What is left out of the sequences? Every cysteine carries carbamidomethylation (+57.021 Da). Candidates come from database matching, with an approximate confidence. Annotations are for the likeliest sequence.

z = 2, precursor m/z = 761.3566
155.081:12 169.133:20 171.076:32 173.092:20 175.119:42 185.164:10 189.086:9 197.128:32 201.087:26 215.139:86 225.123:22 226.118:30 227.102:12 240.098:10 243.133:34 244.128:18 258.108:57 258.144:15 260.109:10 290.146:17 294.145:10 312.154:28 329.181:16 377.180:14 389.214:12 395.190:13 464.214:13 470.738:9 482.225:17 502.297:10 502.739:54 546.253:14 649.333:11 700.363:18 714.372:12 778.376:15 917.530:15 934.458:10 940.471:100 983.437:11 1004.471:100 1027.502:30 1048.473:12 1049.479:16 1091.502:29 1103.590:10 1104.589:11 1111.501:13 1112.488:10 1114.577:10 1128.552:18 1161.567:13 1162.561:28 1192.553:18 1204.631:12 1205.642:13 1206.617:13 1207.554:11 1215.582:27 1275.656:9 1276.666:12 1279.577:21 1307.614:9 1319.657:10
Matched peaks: y1 175.119, y2 290.146, y3 389.214, y4 502.297, y5 649.333, y6 778.376, y8 1004.471, y8++ 502.739, y9 1091.502, y9++ 546.253, y10 1192.553, y11 1279.577, b2 243.133, y6-CH4SO 714.372, y8-CH4SO 940.471, y8-CH4SO++ 470.738, y9-CH4SO 1027.502, y10-CH4SO 1128.552, y11-CH4SO 1215.582, b2-H2O 225.123, b3-H2O 312.154, a2 215.139
Hits:
- ELSTSPEEM(ox)LVDR (confidence 0.99)
Bond coverage: 10 of 12
Precursor neutral mass: 1520.699 Da

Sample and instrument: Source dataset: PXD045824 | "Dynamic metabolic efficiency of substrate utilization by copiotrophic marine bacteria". Species in the dataset: Alteromonas macleodii and Ruegeria pomeroyi DSS-3. Sample conditions: strain: DSS-3; material: cells; medium: acetate. Digestion of the proteins employed trypsin. The peptides were measured on Orbitrap Fusion.